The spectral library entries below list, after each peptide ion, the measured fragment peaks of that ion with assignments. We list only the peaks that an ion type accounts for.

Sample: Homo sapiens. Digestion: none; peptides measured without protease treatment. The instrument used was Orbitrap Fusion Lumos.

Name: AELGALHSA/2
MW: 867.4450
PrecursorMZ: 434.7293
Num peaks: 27
102.055 10 immonium E
110.072 13 immonium H
171.113 3 internal LG
173.093 78 a2+
201.088 78 b2+
225.099 6 internal HS
242.151 5 internal LGA
251.151 6 internal LH
296.136 13 y3-H2O+
314.147 45 y3+
314.172 2 b3+
322.188 3 internal ALH
338.184 3 internal LHS
353.183 4 b4-H2O+
371.194 2 b4+
379.210 22 internal GALH
399.214 4 y8++
409.221 6 y4-H2O+
427.231 16 y4+
480.258 1 y5-H2O+
498.269 13 y5+
537.280 16 y6-H2O+
555.290 95 y6+
650.365 18 y7-H2O+
668.375 100 y7+
779.407 8 b8+
797.418 5 y8+
Estimated probability: 0.99

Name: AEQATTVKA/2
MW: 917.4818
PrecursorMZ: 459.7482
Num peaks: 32
101.071 14 immonium Q
102.055 9 immonium E
173.092 80 a2+
200.103 6 internal QA
201.087 51 b2+
201.124 5 y2-NH3+
218.151 41 y2+
228.171 8 internal VK
240.098 9 internal EQ-H2O
256.130 8 internal ATT-H2O
258.109 5 internal EQ
274.141 3 internal ATT
301.151 3 a3+
311.136 5 b3-H2O+
317.219 13 y3+
329.146 20 b3+
373.209 5 internal ATTV
400.184 6 b4+
402.199 4 internal QATT
418.267 23 y4+
501.305 6 y5-H2O+
519.315 45 y5+
572.342 6 y6-H2O+
590.352 69 y6+
700.401 64 y7-H2O+
701.385 45 y7-NH3+
718.411 100 y7+
811.432 5 b8-H2O+
812.418 4 b8-NH3+
829.444 10 b8+
830.427 7 y8-NH3+
847.454 10 y8+
Estimated probability: 0.99

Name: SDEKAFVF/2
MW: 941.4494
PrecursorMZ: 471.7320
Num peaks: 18
102.055 7 immonium E
120.081 83 immonium F
166.087 93 y1+
175.072 11 a2+
203.067 16 b2+
265.155 10 y2+
446.278 12 internal KAFV
460.205 7 b4+
513.232 19 b5-H2O+
531.242 30 b5+
611.357 6 y5+
650.317 37 a6+
660.301 8 b6-H2O+
678.312 100 b6+
740.400 9 y6+
749.385 33 a7+
759.373 9 b7-H2O+
777.380 43 b7+
Estimated probability: 0.99

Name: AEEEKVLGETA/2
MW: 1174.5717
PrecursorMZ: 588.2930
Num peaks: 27
102.055 22 immonium E
173.093 80 a2+
187.072 12 internal GE
191.103 100 y2+
201.088 72 b2+
231.099 7 internal ET
259.094 8 internal EE
288.121 11 internal GET
330.131 11 b3+
359.158 22 y4-H2O+
387.190 7 internal EEK
459.175 10 b4+
472.243 6 y5-H2O+
486.259 11 internal EEKV
668.330 13 b6-H2O+
686.341 46 b6+
717.420 15 y7+
799.427 48 b7+
828.451 15 y8-H2O+
846.463 27 y8+
856.447 23 b8+
957.495 51 y9-H2O+
967.481 12 b9-H2O+
975.507 82 y9+
985.491 93 b9+
1068.527 14 b10-H2O+
1086.541 9 b10+
Estimated probability: 0.99

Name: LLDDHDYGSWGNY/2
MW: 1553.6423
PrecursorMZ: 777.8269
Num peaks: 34
136.076 51 immonium Y
159.092 40 immonium W
172.072 11 internal GN
182.082 22 y1+
199.181 18 a2+
227.176 6 b2+
274.120 6 internal SW
279.098 13 y2-NH3+
296.125 22 y2+
336.120 10 y3-NH3+
353.147 10 y3+
358.152 6 internal WGN
483.149 4 internal DDHD
522.200 4 y4-NH3+
539.227 6 y4+
566.296 4 a5+
594.290 10 b5+
709.318 31 b6+
844.386 8 a7+
854.368 4 b7-H2O+
872.381 35 b7+
929.403 38 b8+
988.438 10 a9+
998.424 60 b9-H2O+
1016.435 100 b9+
1174.518 40 a10+
1184.503 35 b10-H2O+
1202.514 48 b10+
1241.524 52 b11-H2O+
1259.535 64 b11+
1311.459 8 y11-NH3+
1328.483 12 y11+
1356.554 16 b12-NH3+
1373.578 21 b12+
Estimated probability: 0.99

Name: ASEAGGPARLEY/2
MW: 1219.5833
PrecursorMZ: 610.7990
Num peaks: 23
102.055 6 immonium E
131.082 3 a2+
136.076 10 immonium Y
141.066 5 b2-H2O+
159.077 8 b2+
182.082 21 y1+
199.072 5 internal SE-H2O
201.088 4 internal EA
217.083 4 internal SE
270.109 20 b3-H2O+
288.120 14 b3+
293.114 5 y2-H2O+
359.157 4 b4+
455.190 4 b6-H2O+
748.401 32 y6+
797.391 4 b9+
805.423 33 y7+
862.444 100 y8+
910.477 8 b10+
933.482 61 y9+
1039.518 10 b11+
1044.511 4 y10-H2O+
1062.524 17 y10+
Estimated probability: 0.99